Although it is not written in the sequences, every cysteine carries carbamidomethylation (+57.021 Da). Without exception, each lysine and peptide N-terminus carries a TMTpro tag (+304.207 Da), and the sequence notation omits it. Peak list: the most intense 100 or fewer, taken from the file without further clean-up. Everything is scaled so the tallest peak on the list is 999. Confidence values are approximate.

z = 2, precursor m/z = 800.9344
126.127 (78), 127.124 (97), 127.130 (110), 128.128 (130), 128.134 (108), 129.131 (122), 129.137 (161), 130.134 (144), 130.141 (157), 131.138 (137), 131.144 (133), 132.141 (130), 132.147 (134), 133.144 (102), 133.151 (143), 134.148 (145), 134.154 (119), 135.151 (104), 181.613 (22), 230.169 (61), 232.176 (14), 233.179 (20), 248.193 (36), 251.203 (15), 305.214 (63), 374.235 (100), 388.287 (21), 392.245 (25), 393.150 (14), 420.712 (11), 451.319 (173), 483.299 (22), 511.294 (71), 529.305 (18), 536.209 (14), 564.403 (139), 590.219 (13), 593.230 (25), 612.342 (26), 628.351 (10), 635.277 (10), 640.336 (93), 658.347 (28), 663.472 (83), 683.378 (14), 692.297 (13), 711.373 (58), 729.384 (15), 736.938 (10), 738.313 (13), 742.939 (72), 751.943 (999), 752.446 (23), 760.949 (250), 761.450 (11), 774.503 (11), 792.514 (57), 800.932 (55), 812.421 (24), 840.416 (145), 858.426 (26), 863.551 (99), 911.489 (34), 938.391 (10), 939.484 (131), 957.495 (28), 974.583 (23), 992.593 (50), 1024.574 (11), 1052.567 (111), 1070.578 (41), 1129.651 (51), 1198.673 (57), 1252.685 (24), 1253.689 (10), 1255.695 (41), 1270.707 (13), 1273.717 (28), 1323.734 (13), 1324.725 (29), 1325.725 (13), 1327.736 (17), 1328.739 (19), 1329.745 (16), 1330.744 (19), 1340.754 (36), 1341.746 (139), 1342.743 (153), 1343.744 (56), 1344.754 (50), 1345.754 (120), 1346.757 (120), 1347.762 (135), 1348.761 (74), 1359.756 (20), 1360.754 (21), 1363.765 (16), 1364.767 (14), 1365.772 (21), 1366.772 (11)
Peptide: S(+79.97)HEAEVLK
Reliability: confident
Calculated mass: 1599.8519 Da
Precursor mass error: +1.5 ppm
Backbone bonds with an ion: 7 of 7
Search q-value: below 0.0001
Organism: Homo sapiens
Assignments: 126.127 (tag reporter); 127.124 (tag reporter); 127.130 (tag reporter); 128.128 (tag reporter); 128.134 (tag reporter); 129.131 (tag reporter); 129.137 (tag reporter); 130.134 (tag reporter); 130.141 (tag reporter); 131.138 (tag reporter); 131.144 (tag reporter); 132.141 (tag reporter); 132.147 (tag reporter); 133.144 (tag reporter); 133.151 (tag reporter); 134.148 (tag reporter); 134.154 (tag reporter); 135.151 (tag reporter); 305.214 (cleaved tag); 420.712 (b5-H3PO4++); 451.319 (y1); 511.294 (b2-H3PO4); 564.403 (y2); 640.336 (b3-H3PO4); 663.472 (y3); 711.373 (b4-H3PO4); 738.313 (b3); 751.943 (parent-H3PO4++); 752.446 (parent-H3PO4++ isotope); 774.503 (y4-H2O); 792.514 (y4); 800.932 (parent++); 840.416 (b5-H3PO4); 863.551 (y5); 938.391 (b5); 939.484 (b6-H3PO4); 974.583 (y6-H2O); 992.593 (y6); 1052.567 (b7-H3PO4); 1129.651 (y7)

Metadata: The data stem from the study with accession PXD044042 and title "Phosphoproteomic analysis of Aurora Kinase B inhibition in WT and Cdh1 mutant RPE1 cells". The sample is from Homo sapiens. Urea lysis, reduction/alkylation, LysC/trypsin digestion, TMT16 labelling, pooling, Fe-NTA phosphopeptide enrichment, StageTip desalting; hrMS2 on Orbitrap Eclipse (flow-through fractionated by basic reverse phase for RTS-SPS-MS3). Experimental condition: strain: RPE1; material: cells; tmt mix: wild type and Cdh1 mutant, barasertib and untreated. Digested with trypsin. Spectra were acquired by HCD fragmentation; the instrument was Orbitrap Eclipse.